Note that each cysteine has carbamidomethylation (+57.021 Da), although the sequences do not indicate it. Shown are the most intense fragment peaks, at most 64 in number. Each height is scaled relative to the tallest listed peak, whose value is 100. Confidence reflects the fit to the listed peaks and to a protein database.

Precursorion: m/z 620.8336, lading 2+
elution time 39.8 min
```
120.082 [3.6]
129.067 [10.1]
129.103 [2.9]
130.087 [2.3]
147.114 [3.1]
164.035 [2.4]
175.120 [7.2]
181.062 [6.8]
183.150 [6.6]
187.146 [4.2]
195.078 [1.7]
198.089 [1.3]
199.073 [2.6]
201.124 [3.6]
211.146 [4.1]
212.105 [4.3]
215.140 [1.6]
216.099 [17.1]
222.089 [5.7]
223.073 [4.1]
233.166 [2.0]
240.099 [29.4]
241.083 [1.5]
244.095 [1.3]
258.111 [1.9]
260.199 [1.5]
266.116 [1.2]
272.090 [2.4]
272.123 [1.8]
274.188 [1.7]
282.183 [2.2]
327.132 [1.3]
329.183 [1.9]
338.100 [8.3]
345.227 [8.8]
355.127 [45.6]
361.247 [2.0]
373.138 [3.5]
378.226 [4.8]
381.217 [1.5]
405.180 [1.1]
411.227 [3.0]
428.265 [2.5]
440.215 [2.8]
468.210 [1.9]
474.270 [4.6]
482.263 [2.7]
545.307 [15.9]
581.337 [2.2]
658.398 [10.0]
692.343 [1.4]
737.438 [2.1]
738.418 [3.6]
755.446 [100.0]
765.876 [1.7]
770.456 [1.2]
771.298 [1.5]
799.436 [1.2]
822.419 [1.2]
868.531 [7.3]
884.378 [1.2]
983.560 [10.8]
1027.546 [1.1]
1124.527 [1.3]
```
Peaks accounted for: 175.120 [y1] | 183.150 [int. LP-CO] | 211.146 [int. LP] | 216.099 [int. QD-CO] | 240.099 [b2-H2O] | 241.083 [b2-NH3] | 244.095 [int. QD] | 258.111 [b2] | 274.188 [y2] | 282.183 [int. PLA] | 345.227 [y3] | 355.127 [b3-H2O] | 373.138 [b3] | 378.226 [y7^2] | 411.227 [int. PLAE] | 468.210 [b4-H2O] | 474.270 [y4] | 482.263 [int. PLAEA] | 545.307 [y5] | 581.337 [int. PLAEAV] | 658.398 [y6] | 737.438 [y7-H2O] | 738.418 [y7-NH3] | 755.446 [y7] | 868.531 [y8] | 983.560 [y9]
Possible peptides: {"EQDLPLAEAVR": 0.99}
Mods: none
Precursor error: +5.4 ppm
Explained intensity: 75%
Bond coverage: 9 of 10
Neutral mass: 1239.653 Da
Residues the ladder does not order: E1-Q2

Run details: Taxon: Homo sapiens. The digest was prepared with trypsin. Which fragmentation method? HCD.